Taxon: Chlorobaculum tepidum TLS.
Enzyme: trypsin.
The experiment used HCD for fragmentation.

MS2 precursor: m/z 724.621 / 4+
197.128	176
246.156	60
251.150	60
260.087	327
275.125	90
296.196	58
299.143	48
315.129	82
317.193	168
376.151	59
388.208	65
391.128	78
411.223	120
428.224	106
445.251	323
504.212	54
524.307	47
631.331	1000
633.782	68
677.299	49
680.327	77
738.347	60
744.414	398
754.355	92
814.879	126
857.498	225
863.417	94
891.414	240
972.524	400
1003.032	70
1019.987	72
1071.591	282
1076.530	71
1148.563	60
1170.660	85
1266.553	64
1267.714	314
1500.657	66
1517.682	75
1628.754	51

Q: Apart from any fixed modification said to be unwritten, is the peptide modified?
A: Nope.

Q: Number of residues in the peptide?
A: It has 25 residues.

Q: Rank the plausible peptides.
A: SGDMLLHHPYDSFKPVVDLIWQAAR
Estimated confidence: near certain

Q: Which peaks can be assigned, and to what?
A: y2 at 246.156, y3 at 317.193, y4 at 445.251, y5 at 631.331, y6 at 744.414, y7 at 857.498, y8 at 972.524, y9 at 1071.591, y10 at 1170.660, y11 at 1267.714, y17++ at 1003.032, b3 at 260.087, b4 at 391.128, b5 at 504.212, b7 at 754.355, b8 at 891.414, b11 at 1266.553, b11++ at 633.782, b12++ at 677.299, b13 at 1500.657, b14 at 1628.754, b14++ at 814.879, b18++ at 1019.987, b18+++ at 680.327, b19++ at 1076.530, y4-NH3 at 428.224, a8 at 863.417, internal PV at 197.128, internal LH at 251.150, internal HH at 275.125, internal PVV at 296.196, internal PYD at 376.151, internal LHH at 388.208, internal PVVD at 411.223, internal PVVDL at 524.307, internal PYDSFK at 738.347

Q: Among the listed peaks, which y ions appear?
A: y2, y3, y4, y5, y6, y7, y8, y9, y10, y11 and y17.

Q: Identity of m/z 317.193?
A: m/z 317.193 is identified as y3, representing the last 3 residues (AAR), charge 1+.

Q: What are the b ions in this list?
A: b3, b4, b5, b7, b8, b11, b12, b13, b14, b18 and b19.